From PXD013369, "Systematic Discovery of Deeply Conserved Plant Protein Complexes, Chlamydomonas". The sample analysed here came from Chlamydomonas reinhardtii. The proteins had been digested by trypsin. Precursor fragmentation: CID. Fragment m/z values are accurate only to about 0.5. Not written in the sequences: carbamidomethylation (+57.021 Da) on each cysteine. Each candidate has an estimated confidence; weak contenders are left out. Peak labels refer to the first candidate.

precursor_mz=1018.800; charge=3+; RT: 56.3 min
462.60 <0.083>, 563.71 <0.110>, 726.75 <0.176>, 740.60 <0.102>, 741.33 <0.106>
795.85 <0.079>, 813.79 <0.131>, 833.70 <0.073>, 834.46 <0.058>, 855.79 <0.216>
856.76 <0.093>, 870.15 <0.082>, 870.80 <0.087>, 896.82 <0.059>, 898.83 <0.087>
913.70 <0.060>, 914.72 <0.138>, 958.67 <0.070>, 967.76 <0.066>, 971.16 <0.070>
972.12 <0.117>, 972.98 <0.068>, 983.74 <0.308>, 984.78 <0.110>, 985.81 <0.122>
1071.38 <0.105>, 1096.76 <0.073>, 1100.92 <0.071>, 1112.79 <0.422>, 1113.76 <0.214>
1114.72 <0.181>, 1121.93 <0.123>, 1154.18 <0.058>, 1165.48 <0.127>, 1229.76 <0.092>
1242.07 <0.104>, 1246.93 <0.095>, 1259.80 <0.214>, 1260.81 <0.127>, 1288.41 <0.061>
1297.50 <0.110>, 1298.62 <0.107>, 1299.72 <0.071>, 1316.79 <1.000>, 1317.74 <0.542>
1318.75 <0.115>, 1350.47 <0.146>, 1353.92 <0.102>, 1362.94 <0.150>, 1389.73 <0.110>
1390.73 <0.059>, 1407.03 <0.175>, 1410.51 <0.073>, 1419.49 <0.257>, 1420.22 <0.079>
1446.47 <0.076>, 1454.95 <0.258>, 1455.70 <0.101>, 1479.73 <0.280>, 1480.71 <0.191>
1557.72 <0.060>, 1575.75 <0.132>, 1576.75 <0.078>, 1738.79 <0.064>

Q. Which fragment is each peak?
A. 462.60 -> y4+, 563.71 -> y5+ +T, 726.75 -> y6+ +Y, 855.79 -> y7+ +E, 983.74 -> y8+ +Q, 1112.79 -> y9+ +E, 1259.80 -> y10+ +F, 1316.79 -> y11+ +G, 1479.73 -> y12+ +Y, 740.60 -> y12++, 833.70 -> y13++ +W, 913.70 -> y14++ +C, 971.16 -> y15++ +D, 1071.38 -> y17++ +AE, 1121.93 -> y18++ +T, 1350.47 -> y22++, 1407.03 -> y23++ +I, 813.79 -> b7+, 914.72 -> b8+ +T, 985.81 -> b9+ +A, 1229.76 -> b11+ +ED, 1389.73 -> b12+ +C, 1575.75 -> b13+ +W, 1738.79 -> b14+ +Y, 870.15 -> b14++, 898.83 -> b15++ +G, 972.12 -> b16++ +F, 1100.92 -> b18++ +EQ, 1165.48 -> b19++ +E, 1246.93 -> b20++ +Y, 1297.50 -> b21++ +T, 1362.94 -> b22++ +M, 1419.49 -> b23++ +L, 795.85 -> b7-H2O+, 896.82 -> b8-H2O+, 967.76 -> b9-H2O+, 1096.76 -> b10-H2O+, 1288.41 -> b21-H2O++, 1353.92 -> b22-H2O++, 1410.51 -> b23-H2O++, 856.76 -> y7+ isotope, 984.78 -> y8+ isotope, 1113.76 -> y9+ isotope, 1260.81 -> y10+ isotope, 1317.74 -> y11+ isotope, 1390.73 -> b12+ isotope, 1480.71 -> y12+ isotope, 1576.75 -> b13+ isotope

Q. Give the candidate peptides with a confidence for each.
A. EIIDDKVTAEDCWYGFEQEYTMLAK (prob. 0.99)

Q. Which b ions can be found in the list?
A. b7, b8, b9, b11, b12, b13, b14, b15, b16, b18, b19, b20, b21, b22 and b23.

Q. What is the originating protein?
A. Glutamine synthetase, chloroplastic (GLN2, Q42689), residues 138 to 162 (not unique: other genes encoding it, 2).

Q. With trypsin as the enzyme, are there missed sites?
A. 1, after K6.